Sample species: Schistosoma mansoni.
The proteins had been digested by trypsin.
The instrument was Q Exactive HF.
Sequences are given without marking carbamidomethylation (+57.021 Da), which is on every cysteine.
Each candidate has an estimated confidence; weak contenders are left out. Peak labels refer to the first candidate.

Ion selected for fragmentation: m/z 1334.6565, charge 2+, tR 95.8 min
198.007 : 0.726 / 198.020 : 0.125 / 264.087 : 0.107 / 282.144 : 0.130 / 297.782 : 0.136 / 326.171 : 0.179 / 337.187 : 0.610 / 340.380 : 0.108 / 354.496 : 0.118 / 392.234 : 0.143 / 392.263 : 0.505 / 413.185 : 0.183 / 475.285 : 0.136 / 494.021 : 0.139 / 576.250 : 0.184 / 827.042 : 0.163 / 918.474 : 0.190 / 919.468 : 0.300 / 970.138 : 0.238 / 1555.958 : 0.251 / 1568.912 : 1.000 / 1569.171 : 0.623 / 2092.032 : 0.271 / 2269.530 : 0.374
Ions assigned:
ion	m/z
y4	475.285
y8	919.468
b3 +(-17.03)-QVA	282.144
b4 +M	413.185
b5 +Y	576.250
Leading candidate: (-17.03)-QVAMYPVETEITQLYTLDDSQLK
Assignment confidence: tentative
Not ruled out: n/a